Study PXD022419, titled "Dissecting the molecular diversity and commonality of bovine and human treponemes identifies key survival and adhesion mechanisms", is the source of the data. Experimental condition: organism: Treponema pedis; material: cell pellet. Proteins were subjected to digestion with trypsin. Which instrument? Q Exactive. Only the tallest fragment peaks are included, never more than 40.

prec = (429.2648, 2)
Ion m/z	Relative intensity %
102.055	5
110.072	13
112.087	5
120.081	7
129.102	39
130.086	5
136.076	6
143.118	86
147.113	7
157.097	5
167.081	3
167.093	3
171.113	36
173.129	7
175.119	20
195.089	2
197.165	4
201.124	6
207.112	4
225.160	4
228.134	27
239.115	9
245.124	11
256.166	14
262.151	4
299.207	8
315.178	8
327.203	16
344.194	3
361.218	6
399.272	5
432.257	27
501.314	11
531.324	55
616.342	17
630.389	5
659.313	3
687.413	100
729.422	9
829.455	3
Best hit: AVGVVAVSR [secure]
Modifications: none; Molecular formula: C37H68N12O11; Calculated mass: 856.5131 Da; Bond coverage: 7 of 8; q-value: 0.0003; From protein: Sigma factor regulatory protein (TPE_1494, S6A8K5); Protein positions: 267-275; Measured neutral mass: 856.515 Da
Peak assignments: 112.087 = imm. R-NH3, 129.102 = internal VG-CO, 143.118 = a_2, 157.097 = internal VG, 171.113 = b_2, 175.119 = y_1, 228.134 = b_3, 245.124 = y_2-NH3, 256.166 = internal VGV, 262.151 = y_2, 299.207 = a_4, 327.203 = b_4, 344.194 = y_3-NH3, 361.218 = y_3, 432.257 = y_4, 531.324 = y_5, 630.389 = y_6, 687.413 = y_7